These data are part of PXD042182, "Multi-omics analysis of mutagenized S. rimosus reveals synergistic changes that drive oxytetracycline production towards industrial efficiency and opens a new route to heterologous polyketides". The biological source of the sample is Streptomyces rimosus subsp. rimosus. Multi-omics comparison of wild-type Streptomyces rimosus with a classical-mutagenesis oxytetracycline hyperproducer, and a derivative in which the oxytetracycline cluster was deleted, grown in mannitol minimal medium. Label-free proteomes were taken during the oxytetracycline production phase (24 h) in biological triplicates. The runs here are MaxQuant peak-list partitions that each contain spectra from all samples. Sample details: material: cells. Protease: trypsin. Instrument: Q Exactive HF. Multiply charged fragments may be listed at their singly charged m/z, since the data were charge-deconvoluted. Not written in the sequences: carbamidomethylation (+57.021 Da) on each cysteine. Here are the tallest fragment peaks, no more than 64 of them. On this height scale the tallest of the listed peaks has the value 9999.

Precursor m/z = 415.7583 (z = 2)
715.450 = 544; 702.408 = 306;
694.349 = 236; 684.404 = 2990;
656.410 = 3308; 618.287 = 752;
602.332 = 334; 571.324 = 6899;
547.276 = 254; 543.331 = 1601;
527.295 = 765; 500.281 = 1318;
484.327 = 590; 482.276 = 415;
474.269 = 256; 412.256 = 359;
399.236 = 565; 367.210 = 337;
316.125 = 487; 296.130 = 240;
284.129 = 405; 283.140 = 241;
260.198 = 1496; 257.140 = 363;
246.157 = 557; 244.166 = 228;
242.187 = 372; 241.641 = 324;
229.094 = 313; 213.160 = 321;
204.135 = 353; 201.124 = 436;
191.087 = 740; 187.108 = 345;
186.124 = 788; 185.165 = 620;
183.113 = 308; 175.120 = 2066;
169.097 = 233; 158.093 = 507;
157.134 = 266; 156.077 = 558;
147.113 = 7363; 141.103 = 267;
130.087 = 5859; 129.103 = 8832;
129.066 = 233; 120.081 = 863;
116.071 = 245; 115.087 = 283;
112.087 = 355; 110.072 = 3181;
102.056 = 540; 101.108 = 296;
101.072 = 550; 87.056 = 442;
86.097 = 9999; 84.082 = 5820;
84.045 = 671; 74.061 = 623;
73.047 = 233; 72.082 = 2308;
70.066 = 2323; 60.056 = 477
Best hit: RIETALK - 80%; alternatively none of these - 20%
Neutral mass: 829.502 Da
Matched peaks: Imm-T = 74.061, Imm-E-H2O = 84.045, Imm-K-NH3 = 84.082, Imm-L/I = 86.097, Imm-K = 101.108, Imm-E = 102.056, Imm-R-NH3 = 112.087, y1-H2O = 129.103, y1-NH3 = 130.087, y1 = 147.113, b4-H2O++ = 241.641, y2-H2O = 242.187, y2 = 260.198, b3 = 399.236, b4-H2O = 482.276, b4 = 500.281, a5 = 543.331, b5 = 571.324, a6 = 656.410, b6 = 684.404